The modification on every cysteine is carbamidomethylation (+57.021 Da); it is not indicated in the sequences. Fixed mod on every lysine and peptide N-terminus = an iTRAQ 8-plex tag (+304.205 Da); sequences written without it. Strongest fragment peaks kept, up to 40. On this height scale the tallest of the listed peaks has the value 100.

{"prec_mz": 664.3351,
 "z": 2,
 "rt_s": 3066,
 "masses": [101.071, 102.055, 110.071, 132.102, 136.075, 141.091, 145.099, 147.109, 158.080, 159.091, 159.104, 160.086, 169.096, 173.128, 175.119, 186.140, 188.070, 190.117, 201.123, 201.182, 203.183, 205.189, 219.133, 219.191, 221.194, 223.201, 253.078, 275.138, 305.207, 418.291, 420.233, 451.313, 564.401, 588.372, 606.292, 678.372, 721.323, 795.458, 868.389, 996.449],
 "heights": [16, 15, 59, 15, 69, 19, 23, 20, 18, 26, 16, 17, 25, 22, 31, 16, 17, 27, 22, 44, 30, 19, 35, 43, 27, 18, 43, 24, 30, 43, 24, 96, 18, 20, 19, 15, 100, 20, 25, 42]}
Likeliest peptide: DADDFQLSL, 99%
PTMs: only the fixed ones
Molecular formula: C51[13C]7H90N13[15N]O21
Matched intensity: 27%
Cleavage: one end was not made by the enzyme
Fragment ions: 721.323 -> b(4), 996.449 -> b(6), 219.133 -> y(2), 305.207 -> cleaved tag, 868.389 -> b(5), 420.233 -> b(1), 201.123 -> y(2)-H2O, 606.292 -> b(3), 101.071 -> imm. Q, 132.102 -> y(1)

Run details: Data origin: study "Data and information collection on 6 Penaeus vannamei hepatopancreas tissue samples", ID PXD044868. In terms of species, the sample is from Penaeus vannamei. Conditions of this sample: material: hepatopancreas; treatment: white spot syndrome virus infection; time: 12 h post infection. Proteins were cut into peptides with trypsin. Analysis was carried out on Q Exactive HF.